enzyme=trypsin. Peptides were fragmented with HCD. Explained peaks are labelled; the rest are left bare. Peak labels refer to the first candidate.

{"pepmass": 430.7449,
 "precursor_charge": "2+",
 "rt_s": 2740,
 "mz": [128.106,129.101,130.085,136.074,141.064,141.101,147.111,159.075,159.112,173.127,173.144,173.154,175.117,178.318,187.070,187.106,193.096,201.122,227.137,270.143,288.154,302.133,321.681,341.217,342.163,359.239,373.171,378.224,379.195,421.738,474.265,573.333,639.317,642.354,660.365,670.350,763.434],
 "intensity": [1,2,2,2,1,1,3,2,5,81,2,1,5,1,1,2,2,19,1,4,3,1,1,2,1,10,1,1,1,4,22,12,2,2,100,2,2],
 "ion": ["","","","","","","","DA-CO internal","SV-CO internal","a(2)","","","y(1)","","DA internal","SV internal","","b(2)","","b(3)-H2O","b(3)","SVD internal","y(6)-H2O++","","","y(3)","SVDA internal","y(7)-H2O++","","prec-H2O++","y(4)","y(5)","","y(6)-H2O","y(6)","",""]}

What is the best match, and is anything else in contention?
SLSVDALR
Reliability: 99%

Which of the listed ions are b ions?
b2 and b3.

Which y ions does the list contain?
y1, y3, y4, y5 and y6.

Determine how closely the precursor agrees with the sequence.
Error -1.3 ppm vs. calculated m/z 430.7454.